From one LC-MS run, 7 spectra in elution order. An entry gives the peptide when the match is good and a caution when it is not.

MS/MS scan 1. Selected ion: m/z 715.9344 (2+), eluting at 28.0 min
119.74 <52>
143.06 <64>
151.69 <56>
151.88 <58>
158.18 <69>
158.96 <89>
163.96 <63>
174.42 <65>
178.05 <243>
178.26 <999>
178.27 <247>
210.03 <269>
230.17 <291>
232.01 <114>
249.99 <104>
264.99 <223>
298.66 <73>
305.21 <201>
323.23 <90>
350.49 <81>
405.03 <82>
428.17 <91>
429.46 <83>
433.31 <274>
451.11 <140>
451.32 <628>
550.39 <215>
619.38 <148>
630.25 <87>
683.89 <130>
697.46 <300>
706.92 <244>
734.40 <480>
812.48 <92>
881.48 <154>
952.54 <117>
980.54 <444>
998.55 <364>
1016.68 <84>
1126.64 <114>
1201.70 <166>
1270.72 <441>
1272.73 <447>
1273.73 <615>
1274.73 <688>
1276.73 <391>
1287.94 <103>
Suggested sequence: (+304.21)-KGEDFVK(+304.21), toss-up, 50%; K(+304.21)GEDFVK(+304.21), long shot, 30%
The fragments leave the site open.
Fragment assignments (best match):
- 305.21: tag ion
- 433.31: b_1
- 451.32: y_1
- 550.39: y_2
- 619.38: b_3
- 697.46: y_3
- 706.92: precursor-H2O++
- 734.40: b_4
- 812.48: y_4
- 881.48: b_5
- 952.54: a_6
- 980.54: b_6
- 998.55: y_6

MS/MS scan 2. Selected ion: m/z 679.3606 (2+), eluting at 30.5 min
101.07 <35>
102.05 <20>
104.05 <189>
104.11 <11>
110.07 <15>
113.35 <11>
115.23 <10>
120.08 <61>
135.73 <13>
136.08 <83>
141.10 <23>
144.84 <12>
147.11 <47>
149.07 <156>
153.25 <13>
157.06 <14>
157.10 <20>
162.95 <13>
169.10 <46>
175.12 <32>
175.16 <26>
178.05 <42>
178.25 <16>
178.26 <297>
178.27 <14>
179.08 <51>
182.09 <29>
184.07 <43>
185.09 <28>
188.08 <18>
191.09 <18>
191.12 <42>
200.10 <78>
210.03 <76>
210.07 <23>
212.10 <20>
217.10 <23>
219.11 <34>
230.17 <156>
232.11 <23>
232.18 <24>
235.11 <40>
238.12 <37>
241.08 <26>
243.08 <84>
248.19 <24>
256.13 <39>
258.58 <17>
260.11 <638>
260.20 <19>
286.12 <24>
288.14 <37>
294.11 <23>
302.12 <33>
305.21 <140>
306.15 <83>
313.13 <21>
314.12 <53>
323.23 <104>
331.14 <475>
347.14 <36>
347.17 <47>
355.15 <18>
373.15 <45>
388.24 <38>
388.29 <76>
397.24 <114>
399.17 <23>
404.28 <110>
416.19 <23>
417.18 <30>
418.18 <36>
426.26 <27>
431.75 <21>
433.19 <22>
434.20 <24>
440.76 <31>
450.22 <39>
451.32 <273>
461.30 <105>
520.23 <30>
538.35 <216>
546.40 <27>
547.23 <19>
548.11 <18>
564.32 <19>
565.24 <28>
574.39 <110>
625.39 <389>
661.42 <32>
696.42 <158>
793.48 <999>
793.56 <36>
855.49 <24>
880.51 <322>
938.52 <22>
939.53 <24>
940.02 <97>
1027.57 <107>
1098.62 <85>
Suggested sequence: MQAFSPASSK(+304.21), near certain, 99%
Modified residues: a TMTpro tag on K10; Calculated monoisotopic mass: 1356.7032 Da; Residues the ladder does not order: M1-Q2
Fragment assignments:
- 101.07: imm. Q
- 104.05: imm. M
- 120.08: imm. F
- 141.10: internal-PA-CO
- 157.10: internal-SP-CO
- 169.10: internal-PA
- 185.09: internal-SP
- 191.12: internal-AF-CO
- 200.10: internal-QA
- 217.10: internal-FS-H2O
- 219.11: internal-AF
- 232.11: a_2
- 235.11: internal-FS
- 238.12: internal-SPA-H2O
- 243.08: b_2-NH3
- 256.13: internal-SPA
- 260.11: b_2
- 288.14: internal-AFS-H2O
- 305.21: tag ion
- 306.15: internal-AFS
- 313.13: b_3-H2O
- 314.12: b_3-NH3
- 331.14: b_3
- 347.17: internal-QAF
- 388.24: y_5-H2O++
- 397.24: y_5++
- 431.75: y_6-H2O++
- 434.20: internal-QAFS
- 440.76: y_6++
- 451.32: y_1
- 538.35: y_2
- 547.23: b_5-H2O
- 565.24: b_5
- 625.39: y_3
- 696.42: y_4
- 793.48: y_5
- 880.51: y_6
- 1027.57: y_7
- 1098.62: y_8

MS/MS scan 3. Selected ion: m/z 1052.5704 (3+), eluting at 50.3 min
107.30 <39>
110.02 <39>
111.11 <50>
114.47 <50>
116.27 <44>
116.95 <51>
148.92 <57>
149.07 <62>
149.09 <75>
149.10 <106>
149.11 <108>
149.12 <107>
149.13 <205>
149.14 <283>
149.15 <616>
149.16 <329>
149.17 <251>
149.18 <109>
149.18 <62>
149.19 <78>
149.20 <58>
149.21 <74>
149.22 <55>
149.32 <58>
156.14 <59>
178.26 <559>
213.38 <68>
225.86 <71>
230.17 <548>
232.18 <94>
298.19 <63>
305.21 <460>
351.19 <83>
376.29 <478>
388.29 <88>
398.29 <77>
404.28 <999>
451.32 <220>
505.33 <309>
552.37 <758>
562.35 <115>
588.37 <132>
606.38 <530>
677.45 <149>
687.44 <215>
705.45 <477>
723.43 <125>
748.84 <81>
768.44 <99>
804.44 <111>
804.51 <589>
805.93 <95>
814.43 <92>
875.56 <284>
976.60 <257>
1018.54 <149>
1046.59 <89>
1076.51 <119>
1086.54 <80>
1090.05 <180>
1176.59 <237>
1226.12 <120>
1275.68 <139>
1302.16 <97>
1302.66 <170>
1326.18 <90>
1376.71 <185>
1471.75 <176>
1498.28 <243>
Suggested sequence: (+304.21)-VTTVVATPGQGPDRPQEVSYTDTK(+304.21) at M+1, very likely, 85%
Modified residues: a TMTpro tag on the N-terminus and a TMTpro tag on K24; Calculated monoisotopic mass: 3153.6803 Da; Organism: Mus musculus; Residues the ladder does not order: P8-D13, P15-V18, S19-Y20, T21-D22
Fragment assignments:
- 305.21: tag ion
- 376.29: a_1
- 404.28: b_1
- 451.32: y_1
- 505.33: b_2
- 552.37: y_2
- 588.37: b_3-H2O
- 606.38: b_3
- 677.45: a_4
- 687.44: b_4-H2O
- 705.45: b_4
- 768.44: y_4
- 804.51: b_5
- 805.93: y_11-NH3++
- 814.43: y_11++
- 875.56: b_6
- 976.60: b_7
- 1018.54: y_6
- 1090.05: y_17++
- 1302.16: b_22++
- 1302.66: b_22++ iso1
- 1471.75: y_10

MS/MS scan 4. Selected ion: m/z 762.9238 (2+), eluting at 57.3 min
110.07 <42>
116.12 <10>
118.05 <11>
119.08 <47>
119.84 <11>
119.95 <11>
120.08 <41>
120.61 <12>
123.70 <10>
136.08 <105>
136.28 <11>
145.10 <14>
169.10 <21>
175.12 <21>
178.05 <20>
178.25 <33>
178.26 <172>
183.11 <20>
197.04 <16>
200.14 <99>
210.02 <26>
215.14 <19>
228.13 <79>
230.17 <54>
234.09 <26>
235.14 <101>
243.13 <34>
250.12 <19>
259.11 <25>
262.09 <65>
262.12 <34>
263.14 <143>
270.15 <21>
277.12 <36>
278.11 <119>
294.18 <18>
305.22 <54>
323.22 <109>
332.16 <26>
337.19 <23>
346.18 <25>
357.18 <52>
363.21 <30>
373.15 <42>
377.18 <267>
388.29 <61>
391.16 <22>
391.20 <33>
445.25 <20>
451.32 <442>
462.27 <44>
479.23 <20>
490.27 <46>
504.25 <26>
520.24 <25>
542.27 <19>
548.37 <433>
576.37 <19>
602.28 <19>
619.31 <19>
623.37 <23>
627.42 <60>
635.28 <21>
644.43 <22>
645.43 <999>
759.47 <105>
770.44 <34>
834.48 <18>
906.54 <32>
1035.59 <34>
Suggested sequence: VYNIEFNPPK(+304.21), near certain, 99%
Modified residues: a TMTpro tag on K10; Calculated monoisotopic mass: 1523.8309 Da; Organism: Mus musculus; Residues the ladder does not order: V1-Y2
Fragment assignments:
- 120.08: imm. F
- 136.08: imm. Y
- 200.14: internal-NI-CO
- 215.14: internal-IE-CO
- 228.13: internal-NI
- 235.14: a_2
- 243.13: internal-IE
- 250.12: internal-YN-CO
- 259.11: internal-EF-H2O
- 262.12: internal-FN
- 263.14: b_2
- 277.12: internal-EF
- 278.11: internal-YN
- 305.22: tag ion
- 357.18: internal-NIE
- 373.15: internal-EFN-H2O
- 377.18: b_3
- 391.16: internal-EFN
- 391.20: internal-YNI
- 451.32: y_1
- 462.27: a_4
- 490.27: b_4
- 504.25: internal-NIEF
- 520.24: internal-YNIE
- 548.37: y_2
- 602.28: b_5-NH3
- 619.31: b_5
- 627.42: y_3-H2O
- 645.43: y_3
- 759.47: y_4
- 906.54: y_5

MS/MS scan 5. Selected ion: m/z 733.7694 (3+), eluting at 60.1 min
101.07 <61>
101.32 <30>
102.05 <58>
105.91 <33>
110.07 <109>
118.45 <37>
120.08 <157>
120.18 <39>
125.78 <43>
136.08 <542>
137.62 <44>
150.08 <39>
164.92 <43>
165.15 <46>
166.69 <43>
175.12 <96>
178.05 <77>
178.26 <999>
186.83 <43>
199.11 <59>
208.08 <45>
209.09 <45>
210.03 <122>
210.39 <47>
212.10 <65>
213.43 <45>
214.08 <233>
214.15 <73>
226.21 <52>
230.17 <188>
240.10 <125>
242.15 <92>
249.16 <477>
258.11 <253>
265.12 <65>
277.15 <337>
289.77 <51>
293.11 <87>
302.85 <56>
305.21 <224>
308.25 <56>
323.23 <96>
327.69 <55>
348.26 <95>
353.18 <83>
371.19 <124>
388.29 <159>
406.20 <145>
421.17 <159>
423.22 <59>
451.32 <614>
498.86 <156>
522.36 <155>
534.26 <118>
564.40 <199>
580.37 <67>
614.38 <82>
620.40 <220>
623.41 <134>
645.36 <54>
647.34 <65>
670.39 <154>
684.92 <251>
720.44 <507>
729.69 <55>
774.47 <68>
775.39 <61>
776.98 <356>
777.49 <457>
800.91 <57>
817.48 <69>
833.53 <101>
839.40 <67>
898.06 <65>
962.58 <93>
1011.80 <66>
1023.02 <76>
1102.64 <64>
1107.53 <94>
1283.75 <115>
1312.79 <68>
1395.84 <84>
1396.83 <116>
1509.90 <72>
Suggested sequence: LYEQILAENEK(+304.21)LK(+304.21), near certain, 99%
Modified residues: a TMTpro tag on K11 and a TMTpro tag on K13; Calculated monoisotopic mass: 2198.2808 Da; Organism: Mus musculus; Residues the ladder does not order: L1-Y2, N9-E10
Fragment assignments:
- 101.07: imm. Q
- 102.05: imm. E
- 136.08: imm. Y
- 249.16: a_2
- 277.15: b_2
- 305.21: tag ion
- 353.18: internal-EQI-H2O
- 371.19: internal-EQI
- 406.20: b_3
- 421.17: internal-YEQ
- 451.32: y_1
- 498.86: y_3++
- 534.26: b_4
- 564.40: y_2
- 620.40: y_5++
- 647.34: b_5
- 684.92: y_6++
- 720.44: y_7++
- 776.98: y_8++
- 777.49: y_8++ iso1
- 833.53: y_9++

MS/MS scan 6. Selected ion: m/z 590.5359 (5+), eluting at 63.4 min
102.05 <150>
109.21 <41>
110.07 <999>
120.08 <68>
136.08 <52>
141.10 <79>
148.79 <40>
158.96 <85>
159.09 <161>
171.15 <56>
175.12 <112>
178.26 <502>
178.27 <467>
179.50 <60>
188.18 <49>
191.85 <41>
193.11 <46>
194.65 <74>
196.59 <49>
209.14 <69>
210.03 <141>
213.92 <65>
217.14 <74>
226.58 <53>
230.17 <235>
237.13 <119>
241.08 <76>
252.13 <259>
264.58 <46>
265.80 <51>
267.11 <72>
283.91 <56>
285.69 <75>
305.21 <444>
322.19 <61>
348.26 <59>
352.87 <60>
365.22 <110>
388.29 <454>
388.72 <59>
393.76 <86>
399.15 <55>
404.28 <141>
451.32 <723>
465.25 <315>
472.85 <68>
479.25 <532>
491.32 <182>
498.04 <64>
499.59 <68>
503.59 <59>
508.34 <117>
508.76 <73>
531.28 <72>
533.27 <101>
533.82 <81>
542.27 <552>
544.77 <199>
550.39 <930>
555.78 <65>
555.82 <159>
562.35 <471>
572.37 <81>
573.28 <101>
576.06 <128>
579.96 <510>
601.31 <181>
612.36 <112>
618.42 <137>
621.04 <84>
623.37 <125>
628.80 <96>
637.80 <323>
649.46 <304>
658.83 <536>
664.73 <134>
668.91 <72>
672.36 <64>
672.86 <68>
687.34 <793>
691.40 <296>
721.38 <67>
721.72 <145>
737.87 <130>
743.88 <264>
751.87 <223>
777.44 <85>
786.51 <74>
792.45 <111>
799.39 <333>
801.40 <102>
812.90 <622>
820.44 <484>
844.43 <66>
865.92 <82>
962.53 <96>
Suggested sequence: K(+304.21)EEEHMIDWVEK(+304.21)HVVK(+304.21), likely, 75%; (+304.21)-KEEEHMIDWVEK(+304.21)HVVK(+304.21), long shot, 20%
The fragments leave the site open.
Organism: Mus musculus
Fragment assignments (best match):
- 102.05: imm. E
- 110.07: imm. H
- 159.09: imm. W
- 305.21: tag ion
- 393.76: y_4++
- 451.32: y_1
- 479.25: b_5++
- 544.77: b_6++
- 550.39: y_2
- 562.35: b_2
- 601.31: b_7++
- 621.04: y_10+++
- 649.46: y_3
- 658.83: b_8++
- 664.73: y_11+++
- 691.40: b_3
- 721.72: b_12+++
- 751.87: b_9++
- 786.51: y_4
- 801.40: b_10++
- 820.44: b_4
- 865.92: b_11++

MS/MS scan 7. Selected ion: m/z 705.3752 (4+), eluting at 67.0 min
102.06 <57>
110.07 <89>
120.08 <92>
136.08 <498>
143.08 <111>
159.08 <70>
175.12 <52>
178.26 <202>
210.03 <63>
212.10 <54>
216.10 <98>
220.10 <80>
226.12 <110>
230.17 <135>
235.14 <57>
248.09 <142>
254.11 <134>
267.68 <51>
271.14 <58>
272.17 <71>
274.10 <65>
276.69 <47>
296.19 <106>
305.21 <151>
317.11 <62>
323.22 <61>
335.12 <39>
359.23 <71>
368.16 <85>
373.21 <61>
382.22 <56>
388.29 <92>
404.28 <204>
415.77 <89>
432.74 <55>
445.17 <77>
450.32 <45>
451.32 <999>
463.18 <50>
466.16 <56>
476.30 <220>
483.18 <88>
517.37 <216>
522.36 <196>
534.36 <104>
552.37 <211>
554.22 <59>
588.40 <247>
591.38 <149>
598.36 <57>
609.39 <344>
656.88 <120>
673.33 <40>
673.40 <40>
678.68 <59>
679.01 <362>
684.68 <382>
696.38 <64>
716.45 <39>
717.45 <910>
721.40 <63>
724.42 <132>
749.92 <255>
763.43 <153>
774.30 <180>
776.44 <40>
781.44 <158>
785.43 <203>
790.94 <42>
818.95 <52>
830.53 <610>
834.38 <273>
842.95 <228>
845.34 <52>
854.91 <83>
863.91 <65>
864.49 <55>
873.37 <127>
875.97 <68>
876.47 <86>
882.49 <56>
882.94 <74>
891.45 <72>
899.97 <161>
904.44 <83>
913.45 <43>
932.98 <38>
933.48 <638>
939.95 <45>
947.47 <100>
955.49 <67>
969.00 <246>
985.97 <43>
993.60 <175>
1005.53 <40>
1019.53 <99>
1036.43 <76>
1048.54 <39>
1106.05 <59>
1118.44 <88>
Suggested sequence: (+304.21)-VLAELYVSDREGNDATGDGTK(+304.21), near certain, 99%
Modified residues: a TMTpro tag on the N-terminus and a TMTpro tag on K21; Calculated monoisotopic mass: 2817.4642 Da; Organism: Mus musculus; Residues the ladder does not order: S8-G12
Fragment assignments:
- 102.06: imm. E
- 136.08: imm. Y
- 159.08: internal-TG
- 267.68: y_2-H2O++
- 274.10: internal-TGD
- 276.69: y_2++
- 296.19: y_3-H2O++
- 305.21: tag ion
- 382.22: y_5-H2O++
- 404.28: b_1
- 432.74: y_6-H2O++
- 451.32: y_1
- 517.37: b_2
- 534.36: y_2-H2O
- 552.37: y_2
- 588.40: b_3
- 591.38: y_3-H2O
- 609.39: y_3
- 717.45: b_4
- 724.42: y_4
- 763.43: y_5-H2O
- 781.44: y_5
- 818.95: b_12++
- 830.53: b_5
- 854.91: y_14-H2O++
- 863.91: y_14++
- 875.97: b_13++
- 876.47: b_13++ iso1
- 882.49: y_6
- 904.44: y_15-H2O++
- 913.45: y_15++
- 933.48: b_14++
- 969.00: b_15++
- 985.97: y_16-H2O++
- 993.60: b_6
- 1019.53: b_16++

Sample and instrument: Sample species: Mus musculus. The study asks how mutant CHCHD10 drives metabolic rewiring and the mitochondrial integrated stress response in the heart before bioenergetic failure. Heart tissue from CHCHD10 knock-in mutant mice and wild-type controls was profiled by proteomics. Sample details: material: heart. The proteins underwent trypsin digestion. Acquisition: HCD on Orbitrap Fusion Lumos.